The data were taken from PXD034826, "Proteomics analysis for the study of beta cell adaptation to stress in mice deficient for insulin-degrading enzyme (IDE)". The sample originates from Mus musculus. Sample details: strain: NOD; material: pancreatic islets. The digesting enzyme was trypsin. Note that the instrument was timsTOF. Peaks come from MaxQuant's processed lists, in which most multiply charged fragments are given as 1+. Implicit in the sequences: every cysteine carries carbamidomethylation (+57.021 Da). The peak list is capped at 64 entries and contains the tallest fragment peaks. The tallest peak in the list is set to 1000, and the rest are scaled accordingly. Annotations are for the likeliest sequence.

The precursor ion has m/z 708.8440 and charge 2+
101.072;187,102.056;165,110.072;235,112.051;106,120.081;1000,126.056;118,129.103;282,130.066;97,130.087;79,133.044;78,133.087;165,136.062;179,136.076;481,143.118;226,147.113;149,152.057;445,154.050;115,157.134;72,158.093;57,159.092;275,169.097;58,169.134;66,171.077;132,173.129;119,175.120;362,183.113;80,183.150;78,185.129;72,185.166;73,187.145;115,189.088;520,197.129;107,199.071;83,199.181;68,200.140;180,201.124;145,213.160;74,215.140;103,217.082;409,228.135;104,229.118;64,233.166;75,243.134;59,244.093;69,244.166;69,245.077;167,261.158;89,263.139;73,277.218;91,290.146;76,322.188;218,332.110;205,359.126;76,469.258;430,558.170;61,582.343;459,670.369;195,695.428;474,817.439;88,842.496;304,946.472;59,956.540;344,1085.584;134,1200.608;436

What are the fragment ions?
| m/z | ion |
|---|---|
| 175.120 | y1 +R |
| 322.188 | y2 +F |
| 469.258 | y3 +F |
| 582.343 | y4 +L |
| 695.428 | y5 +L |
| 842.496 | y6 +F |
| 956.540 | y7 +N |
| 1085.584 | y8 +E |
| 1200.608 | y9 +D |
| 217.082 | b2 +SE |
| 332.110 | b3 +D |
| 158.093 | y1-NH3 |
| 199.071 | b2-H2O |
| 558.170 | b5-NH3 |
| 189.088 | a2 |
| 233.166 | int(FL-CO) |
| 244.093 | int(EN) |
| 245.077 | int(ED) |
| 261.158 | int(FL) |
| 102.056 | imm E |
| 120.081 | imm F |

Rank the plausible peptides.
SEDENFLLFFR
Confidence in the match: 99%

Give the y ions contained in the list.
y1, y2, y3, y4, y5, y6, y7, y8 and y9.